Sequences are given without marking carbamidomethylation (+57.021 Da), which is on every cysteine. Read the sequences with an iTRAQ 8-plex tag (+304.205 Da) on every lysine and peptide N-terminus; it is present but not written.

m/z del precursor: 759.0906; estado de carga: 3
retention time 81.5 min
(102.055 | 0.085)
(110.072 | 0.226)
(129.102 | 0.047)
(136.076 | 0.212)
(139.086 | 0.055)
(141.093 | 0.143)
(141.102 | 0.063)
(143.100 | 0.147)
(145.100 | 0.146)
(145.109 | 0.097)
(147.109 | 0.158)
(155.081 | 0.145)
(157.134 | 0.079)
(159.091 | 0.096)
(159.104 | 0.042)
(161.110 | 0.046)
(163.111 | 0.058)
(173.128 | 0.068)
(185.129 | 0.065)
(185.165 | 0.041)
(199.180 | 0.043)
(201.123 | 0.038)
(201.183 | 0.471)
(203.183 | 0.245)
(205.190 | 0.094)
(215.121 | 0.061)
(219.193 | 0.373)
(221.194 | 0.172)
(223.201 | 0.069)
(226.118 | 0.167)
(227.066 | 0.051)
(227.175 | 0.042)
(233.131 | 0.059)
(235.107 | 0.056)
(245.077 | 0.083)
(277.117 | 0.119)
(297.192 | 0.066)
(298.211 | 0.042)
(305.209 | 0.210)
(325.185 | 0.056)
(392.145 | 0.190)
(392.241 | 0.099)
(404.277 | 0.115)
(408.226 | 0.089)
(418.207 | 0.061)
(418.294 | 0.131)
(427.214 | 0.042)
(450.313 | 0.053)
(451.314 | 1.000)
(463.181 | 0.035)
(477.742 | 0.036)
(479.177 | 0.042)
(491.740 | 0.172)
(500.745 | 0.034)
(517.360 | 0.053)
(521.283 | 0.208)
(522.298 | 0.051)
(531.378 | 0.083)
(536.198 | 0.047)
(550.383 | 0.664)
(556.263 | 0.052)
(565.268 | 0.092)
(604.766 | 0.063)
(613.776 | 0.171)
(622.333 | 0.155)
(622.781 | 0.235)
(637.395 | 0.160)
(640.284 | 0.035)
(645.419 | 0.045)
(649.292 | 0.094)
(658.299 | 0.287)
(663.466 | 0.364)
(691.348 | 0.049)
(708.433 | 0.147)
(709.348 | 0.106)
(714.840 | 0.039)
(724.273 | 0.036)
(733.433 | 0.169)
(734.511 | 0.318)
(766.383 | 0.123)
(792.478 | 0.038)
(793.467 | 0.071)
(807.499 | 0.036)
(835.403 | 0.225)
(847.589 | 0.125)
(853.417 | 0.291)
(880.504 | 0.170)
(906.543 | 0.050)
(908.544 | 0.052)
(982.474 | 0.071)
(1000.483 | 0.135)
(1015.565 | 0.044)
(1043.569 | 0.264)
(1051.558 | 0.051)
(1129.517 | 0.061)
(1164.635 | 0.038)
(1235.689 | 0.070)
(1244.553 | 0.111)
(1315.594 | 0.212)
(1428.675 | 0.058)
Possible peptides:
1) SETSGSFEDALLAIVK (prob. 0.99)
Elemental formula: C87[13C]14H167N23[15N]2O33 | Error: -3.0 ppm | Matched intensity: 39% | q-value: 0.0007 | Organism: Homo sapiens | Precursor neutral mass: 2274.250 Da | Residues whose order the peaks leave open: S4-G5
Labelled peaks:
| m/z | ion |
|---|---|
| 451.314 | y1 |
| 550.383 | y2 |
| 663.466 | y3 |
| 734.511 | y4 |
| 853.417 | b6 |
| 835.403 | b6-H2O |
| 1315.594 | b10 |
| 305.209 | cleaved tag |
| 521.283 | b2 |
| 392.145 | FED internal |
| 622.333 | b3 |
| 1000.483 | b7 |
| 847.589 | y5 |
| 766.383 | b5 |
| 1244.553 | b9 |
| 392.241 | b1 |
| 102.055 | immonium E |
| 982.474 | b7-H2O |
| 1129.517 | b8 |
| 1428.675 | b11 |
| 691.348 | b4-H2O |
| 298.211 | ALL internal |
| 479.177 | SFED internal |
| 463.181 | FEDA internal |

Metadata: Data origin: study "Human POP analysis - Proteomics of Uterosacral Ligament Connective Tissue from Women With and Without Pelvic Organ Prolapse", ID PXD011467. This one is from Homo sapiens. Recorded for this sample: material: uterosacral ligament connective tissue. Proteins were cut into peptides with trypsin. The experiment used Q Exactive as its mass spectrometer.